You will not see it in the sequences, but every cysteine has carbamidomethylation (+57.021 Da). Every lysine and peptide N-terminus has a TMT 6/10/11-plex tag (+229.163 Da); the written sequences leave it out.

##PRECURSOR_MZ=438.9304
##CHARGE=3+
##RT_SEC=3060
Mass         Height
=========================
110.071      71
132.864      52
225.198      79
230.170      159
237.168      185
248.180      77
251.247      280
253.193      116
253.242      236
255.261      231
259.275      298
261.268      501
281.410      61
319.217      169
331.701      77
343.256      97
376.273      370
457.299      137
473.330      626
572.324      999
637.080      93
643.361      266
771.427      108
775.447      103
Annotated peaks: 376.273 -> y1, 473.330 -> y2, 237.168 -> y2++, 343.256 -> b1, 457.299 -> b2, 572.324 -> b3, 643.361 -> b4, 771.427 -> b5, 230.170 -> cleaved tag
Leading candidate: LNDAQAPK
Probability correct: 99%
Modified residues: only the fixed ones
Elemental formula: C52[13C]8H101N13[15N]2O17
Calculated monoisotopic mass: 1313.7709 Da
Precursor mass error: -1.2 ppm
Intensity explained: 55%
Cleavages seen: 7 of 7
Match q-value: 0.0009
From protein: Immunoglobulin G-binding protein A (spa, P38507)
Protein's organism: Staphylococcus aureus

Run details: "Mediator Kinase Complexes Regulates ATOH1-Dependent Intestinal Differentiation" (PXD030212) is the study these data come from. Sample species: Mus musculus. Conditions of this sample: material: small intestinal organoids. The peptides result from digestion with trypsin. Data acquired on Orbitrap Exploris 480.